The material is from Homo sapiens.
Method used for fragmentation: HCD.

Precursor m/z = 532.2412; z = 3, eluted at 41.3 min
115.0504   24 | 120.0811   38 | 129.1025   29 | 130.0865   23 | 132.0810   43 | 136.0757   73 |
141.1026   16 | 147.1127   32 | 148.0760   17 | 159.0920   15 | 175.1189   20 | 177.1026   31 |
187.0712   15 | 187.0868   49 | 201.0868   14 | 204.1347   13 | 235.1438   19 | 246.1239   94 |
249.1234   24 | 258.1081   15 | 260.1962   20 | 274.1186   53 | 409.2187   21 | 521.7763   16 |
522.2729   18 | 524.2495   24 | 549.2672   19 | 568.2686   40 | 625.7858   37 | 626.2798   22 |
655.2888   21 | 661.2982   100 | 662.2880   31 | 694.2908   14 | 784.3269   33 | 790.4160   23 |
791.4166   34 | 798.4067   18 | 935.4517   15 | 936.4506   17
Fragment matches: 129.1025 y1-H2O, 130.0865 y1-NH3, 147.1127 y1, 159.0920 imm W, 246.1239 a2, 258.1081 internal ADA, 260.1962 y2, 274.1186 b2, 549.2672 y4, 568.2686 y9^2, 625.7858 y10^2, 661.2982 y11^2, 935.4517 y7, 936.4506 y7 iso1
Proposed sequence: SWADAEEEKC(+57.02)ELK (near certain)
From protein: Inositol 1,4,5-triphosphate receptor associated 2 (IRAG2, Q12912)
Protein positions: 427-439